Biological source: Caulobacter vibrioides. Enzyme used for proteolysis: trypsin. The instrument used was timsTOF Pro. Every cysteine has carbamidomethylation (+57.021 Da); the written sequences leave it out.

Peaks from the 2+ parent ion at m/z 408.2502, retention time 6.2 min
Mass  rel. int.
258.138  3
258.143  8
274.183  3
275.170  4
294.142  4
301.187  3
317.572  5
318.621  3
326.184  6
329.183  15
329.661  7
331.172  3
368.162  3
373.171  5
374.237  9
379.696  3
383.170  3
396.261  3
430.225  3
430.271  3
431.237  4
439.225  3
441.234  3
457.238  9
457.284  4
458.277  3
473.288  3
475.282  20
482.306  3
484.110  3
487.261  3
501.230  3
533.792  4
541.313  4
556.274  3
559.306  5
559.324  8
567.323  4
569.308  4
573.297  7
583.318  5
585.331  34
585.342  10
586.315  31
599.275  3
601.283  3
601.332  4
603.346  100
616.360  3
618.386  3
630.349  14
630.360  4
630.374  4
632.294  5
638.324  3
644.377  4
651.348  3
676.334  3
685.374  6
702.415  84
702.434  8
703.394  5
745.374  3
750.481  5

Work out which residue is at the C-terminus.
Lysine, symbol K.

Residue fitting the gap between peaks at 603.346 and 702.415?
For a gap of 99.069, the match is valine (V), with residue mass 99.068.

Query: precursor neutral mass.
814.486 Da; that is (m/z − 1.00728) times 2.

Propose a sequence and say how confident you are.
  IVQTVQK (confident, 99%)

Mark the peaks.
258.143 y2-NH3 | 275.170 y2 | 329.183 internal-VQT | 374.237 y3 | 457.238 internal-QTVQ | 457.284 y4-H2O | 475.282 y4 | 585.331 y5-H2O | 586.315 y5-NH3 | 603.346 y5 | 685.374 y6-NH3 | 702.415 y6

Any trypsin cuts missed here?
There are none.